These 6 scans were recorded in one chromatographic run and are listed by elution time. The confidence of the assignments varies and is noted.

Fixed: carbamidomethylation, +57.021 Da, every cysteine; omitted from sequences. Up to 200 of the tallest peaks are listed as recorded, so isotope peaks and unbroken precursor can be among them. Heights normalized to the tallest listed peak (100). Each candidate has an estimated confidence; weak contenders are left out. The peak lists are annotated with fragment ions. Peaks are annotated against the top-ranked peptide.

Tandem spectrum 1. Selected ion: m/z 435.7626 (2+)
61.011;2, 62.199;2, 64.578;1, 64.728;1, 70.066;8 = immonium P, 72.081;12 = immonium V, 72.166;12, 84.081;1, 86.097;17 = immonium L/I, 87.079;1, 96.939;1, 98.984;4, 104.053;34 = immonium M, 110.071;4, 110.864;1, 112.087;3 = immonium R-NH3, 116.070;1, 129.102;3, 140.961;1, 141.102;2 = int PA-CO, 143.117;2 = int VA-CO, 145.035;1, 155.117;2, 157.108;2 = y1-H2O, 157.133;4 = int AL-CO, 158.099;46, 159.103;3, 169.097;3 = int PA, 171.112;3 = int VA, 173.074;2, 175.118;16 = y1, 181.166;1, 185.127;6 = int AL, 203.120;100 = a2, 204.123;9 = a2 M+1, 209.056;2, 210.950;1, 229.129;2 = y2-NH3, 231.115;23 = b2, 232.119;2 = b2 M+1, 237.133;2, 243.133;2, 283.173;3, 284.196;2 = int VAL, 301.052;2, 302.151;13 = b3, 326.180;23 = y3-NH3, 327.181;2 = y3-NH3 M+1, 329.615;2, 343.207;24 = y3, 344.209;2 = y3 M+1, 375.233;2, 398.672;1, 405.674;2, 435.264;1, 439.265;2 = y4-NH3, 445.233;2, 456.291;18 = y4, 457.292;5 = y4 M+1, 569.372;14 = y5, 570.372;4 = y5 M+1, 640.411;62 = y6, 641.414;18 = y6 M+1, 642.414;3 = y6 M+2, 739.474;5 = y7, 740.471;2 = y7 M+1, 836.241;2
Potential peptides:
#1 MVALLPAR - confident, 99%
Chemical formula: C39H71N11O9S
Monoisotopic mass: 869.5157 Da
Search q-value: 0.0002
Precursor neutral mass: 869.511 Da

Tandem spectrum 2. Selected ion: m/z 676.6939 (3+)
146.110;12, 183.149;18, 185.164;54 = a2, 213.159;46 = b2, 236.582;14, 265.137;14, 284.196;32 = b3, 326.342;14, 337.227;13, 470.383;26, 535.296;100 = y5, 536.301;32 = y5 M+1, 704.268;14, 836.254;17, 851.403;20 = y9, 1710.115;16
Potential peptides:
#1 VIAVEPATSPVLSGGDPGPHK - possible, 60%
Precursor neutral mass: 2027.060 Da

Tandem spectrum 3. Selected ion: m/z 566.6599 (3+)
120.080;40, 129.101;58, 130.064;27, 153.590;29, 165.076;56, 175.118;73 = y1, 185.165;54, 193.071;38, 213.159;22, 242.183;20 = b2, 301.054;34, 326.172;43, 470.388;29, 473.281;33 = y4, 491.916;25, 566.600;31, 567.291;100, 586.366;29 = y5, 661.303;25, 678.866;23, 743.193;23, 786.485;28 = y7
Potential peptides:
#1 LKPGMTANVSIIVAQR - probable, 90%
Chemical formula: C74H132N22O21S
Monoisotopic mass: 1696.9658 Da
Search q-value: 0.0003
Precursor neutral mass: 1696.958 Da

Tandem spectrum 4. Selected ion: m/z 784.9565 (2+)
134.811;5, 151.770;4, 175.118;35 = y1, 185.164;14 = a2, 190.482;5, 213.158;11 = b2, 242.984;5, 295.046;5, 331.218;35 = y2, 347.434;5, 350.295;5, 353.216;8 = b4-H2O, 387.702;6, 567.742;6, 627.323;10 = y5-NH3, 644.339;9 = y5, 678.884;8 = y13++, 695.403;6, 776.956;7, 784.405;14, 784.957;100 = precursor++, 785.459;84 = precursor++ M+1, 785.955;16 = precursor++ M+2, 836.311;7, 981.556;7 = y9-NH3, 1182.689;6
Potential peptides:
#1 LVSASIGLAIPTDRR - probable, 90%
Chemical formula: C68H121N21O21
Monoisotopic mass: 1567.9046 Da
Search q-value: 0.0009
Precursor neutral mass: 1567.898 Da

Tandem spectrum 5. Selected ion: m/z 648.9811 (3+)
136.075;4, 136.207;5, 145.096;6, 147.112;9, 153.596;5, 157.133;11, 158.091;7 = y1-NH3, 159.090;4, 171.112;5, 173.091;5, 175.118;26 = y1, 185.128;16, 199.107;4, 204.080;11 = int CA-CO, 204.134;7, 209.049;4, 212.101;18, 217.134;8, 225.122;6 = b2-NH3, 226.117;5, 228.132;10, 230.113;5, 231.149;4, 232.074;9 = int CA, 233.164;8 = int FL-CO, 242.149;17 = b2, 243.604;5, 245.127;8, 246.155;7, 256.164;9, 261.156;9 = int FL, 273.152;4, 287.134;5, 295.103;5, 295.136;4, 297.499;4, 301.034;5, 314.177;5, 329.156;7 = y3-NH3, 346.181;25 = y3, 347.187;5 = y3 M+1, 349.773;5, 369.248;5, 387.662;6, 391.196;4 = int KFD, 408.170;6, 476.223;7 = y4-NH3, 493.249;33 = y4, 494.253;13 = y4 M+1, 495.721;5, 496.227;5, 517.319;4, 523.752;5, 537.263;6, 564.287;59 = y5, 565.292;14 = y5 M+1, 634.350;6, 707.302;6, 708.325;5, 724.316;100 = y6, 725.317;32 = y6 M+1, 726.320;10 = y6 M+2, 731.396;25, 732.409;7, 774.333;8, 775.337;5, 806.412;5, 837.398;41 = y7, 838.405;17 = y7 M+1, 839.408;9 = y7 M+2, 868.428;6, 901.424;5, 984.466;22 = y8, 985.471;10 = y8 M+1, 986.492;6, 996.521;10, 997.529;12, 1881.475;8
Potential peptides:
#1 IQKFDGNGTFLCAFGNR - confident, 99%
Chemical formula: C86H129N25O25S
Monoisotopic mass: 1943.9312 Da
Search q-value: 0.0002
Precursor neutral mass: 1943.921 Da

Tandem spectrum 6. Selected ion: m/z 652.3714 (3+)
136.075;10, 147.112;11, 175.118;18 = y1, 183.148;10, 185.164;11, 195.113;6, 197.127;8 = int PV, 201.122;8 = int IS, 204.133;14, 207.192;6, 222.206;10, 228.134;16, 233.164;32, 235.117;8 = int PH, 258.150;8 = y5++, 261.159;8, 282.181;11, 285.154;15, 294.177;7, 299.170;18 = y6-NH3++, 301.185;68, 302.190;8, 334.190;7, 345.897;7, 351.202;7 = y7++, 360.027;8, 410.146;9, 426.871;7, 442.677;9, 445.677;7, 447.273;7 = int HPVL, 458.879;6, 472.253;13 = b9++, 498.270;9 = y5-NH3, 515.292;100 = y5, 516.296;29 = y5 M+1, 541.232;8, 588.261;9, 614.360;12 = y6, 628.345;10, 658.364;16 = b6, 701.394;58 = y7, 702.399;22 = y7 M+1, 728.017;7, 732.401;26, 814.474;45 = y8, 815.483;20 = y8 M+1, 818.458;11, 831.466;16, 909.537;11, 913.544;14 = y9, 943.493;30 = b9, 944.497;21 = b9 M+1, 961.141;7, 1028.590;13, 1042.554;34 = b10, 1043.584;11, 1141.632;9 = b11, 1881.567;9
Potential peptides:
#1 NPHPVLLGDVVISVPTAAR - probable, 90%
Chemical formula: C88H147N25O25
Monoisotopic mass: 1954.1000 Da
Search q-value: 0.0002
Precursor neutral mass: 1954.092 Da

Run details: Sample species: Nitrospira moscoviensis. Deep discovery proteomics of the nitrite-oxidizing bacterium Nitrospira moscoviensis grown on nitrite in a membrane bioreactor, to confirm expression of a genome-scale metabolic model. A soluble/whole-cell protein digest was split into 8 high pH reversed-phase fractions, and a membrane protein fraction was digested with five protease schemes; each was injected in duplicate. The proteins were cleaved with trypsin. Analysis was carried out on Q Exactive.